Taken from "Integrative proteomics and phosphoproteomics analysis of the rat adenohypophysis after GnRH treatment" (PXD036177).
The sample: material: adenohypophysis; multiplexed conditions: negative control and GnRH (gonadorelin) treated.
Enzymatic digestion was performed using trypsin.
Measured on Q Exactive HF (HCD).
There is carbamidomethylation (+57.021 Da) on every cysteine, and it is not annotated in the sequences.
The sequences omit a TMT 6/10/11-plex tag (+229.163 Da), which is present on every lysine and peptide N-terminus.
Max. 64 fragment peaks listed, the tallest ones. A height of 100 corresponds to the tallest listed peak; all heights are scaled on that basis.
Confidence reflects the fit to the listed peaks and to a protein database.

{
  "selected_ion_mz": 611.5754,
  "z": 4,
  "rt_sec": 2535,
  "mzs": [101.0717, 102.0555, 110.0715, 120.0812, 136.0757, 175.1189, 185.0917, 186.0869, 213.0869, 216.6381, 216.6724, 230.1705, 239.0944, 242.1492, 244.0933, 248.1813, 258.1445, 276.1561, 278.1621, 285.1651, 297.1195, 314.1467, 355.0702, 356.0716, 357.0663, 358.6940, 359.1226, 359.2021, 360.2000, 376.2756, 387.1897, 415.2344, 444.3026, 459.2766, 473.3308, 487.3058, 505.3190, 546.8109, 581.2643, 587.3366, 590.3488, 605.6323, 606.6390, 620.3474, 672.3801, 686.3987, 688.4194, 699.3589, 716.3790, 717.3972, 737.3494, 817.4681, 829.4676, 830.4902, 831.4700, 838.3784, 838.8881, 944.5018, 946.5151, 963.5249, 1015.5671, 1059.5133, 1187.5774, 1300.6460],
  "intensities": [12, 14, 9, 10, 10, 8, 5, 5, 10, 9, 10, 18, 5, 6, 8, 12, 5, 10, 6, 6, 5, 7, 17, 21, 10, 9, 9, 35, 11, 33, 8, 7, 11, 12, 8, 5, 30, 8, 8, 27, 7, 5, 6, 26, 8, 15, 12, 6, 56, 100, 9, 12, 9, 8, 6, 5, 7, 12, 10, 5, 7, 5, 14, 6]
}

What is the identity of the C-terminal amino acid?
K, lysine.

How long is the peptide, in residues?
Length: 18 residues.

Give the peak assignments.
376.2756: y1
505.3190: y2
620.3474: y3
717.3972: y4
359.2021: y4^2
830.4902: y5
1015.5671: y7
459.2766: b3
587.3366: b4
716.3790: b5
829.4676: b6
944.5018: b7
1059.5133: b8
1187.5774: b9
1300.6460: b10
487.3058: y2-H2O
699.3589: b5-NH3
185.0917: internal-PD-CO
186.0869: internal-AN
213.0869: internal-PD
242.1492: internal-QI
244.0933: internal-DQ
314.1467: internal-QAN
359.1226: internal-DDQ
101.0717: immonium Q
102.0555: immonium E
230.1705: cleaved tag

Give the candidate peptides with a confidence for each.
AGTQELDDQIQANLPDEK - 99%

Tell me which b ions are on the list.
b3, b4, b5, b6, b7, b8, b9 and b10.

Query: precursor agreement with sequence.
The theoretical m/z is 611.5734, which gives an error of +3.3 ppm.